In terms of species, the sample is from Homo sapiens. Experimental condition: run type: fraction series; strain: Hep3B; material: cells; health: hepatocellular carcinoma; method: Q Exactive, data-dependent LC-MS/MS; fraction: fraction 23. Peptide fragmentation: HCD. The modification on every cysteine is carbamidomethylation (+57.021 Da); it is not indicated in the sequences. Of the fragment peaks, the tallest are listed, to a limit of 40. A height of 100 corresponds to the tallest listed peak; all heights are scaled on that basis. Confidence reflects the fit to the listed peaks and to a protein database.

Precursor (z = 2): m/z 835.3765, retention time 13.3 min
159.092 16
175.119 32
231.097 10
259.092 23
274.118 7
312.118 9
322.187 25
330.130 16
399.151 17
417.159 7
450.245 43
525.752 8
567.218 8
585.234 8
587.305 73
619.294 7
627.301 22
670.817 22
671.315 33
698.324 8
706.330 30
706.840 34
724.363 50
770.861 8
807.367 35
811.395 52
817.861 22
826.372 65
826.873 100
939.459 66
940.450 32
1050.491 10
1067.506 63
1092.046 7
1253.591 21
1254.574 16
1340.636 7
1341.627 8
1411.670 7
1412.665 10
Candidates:
  EEASWQQSHHQFR, 99%
Modified residues: none
Elemental formula: C72H100N24O23
Matched intensity: 83%
Backbone bonds with an ion: 12 of 12
Protein's organism: Homo sapiens
Precursor neutral mass: 1668.738 Da
Fragment matches: Imm-W 159.092 | y1 175.119 | a2 231.097 | b2 259.092 | internal SW 274.118 | b3-H2O 312.118 | y2 322.187 | b3 330.130 | b4-H2O 399.151 | b4 417.159 | y3 450.245 | y8-NH3^2 525.752 | b5-H2O 585.234 | y4 587.305 | y9^2 627.301 | y10^2 670.817 | y10^2 iso1 671.315 | y11^2 706.330 | y5 724.363 | y12^2 770.861 | y6 811.395 | precursor-H2O^2 826.372 | precursor-NH3^2 826.873 | y7 939.459 | y8-NH3 1050.491 | y8 1067.506 | y9 1253.591 | y10 1340.636 | y11 1411.670 | y11 iso1 1412.665